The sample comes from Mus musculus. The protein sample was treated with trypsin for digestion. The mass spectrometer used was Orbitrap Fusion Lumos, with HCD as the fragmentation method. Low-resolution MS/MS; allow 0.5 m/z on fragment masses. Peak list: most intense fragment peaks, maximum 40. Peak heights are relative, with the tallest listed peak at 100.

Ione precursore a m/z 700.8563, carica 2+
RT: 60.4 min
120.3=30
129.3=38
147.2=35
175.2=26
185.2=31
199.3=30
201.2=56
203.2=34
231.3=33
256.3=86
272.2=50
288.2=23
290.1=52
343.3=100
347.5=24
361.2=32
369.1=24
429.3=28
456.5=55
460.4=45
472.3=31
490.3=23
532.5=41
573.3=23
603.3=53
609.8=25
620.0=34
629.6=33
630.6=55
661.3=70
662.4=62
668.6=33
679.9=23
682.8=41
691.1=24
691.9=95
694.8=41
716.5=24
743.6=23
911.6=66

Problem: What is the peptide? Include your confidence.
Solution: EC[Carbamidomethyl]AEPALGLLAEK, probability 99%

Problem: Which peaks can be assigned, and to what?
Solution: p-H2O++ = 691.9, y9 = 911.6, y9++ = 456.5, y6 = 630.6, b2 = 290.1, b2-H2O = 272.2, y4 = 460.4, y1 = 147.2, b3 = 361.2, b4-H2O = 472.3, y5 = 573.3, b4 = 490.3, y7 = 743.6

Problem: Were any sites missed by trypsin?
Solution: None.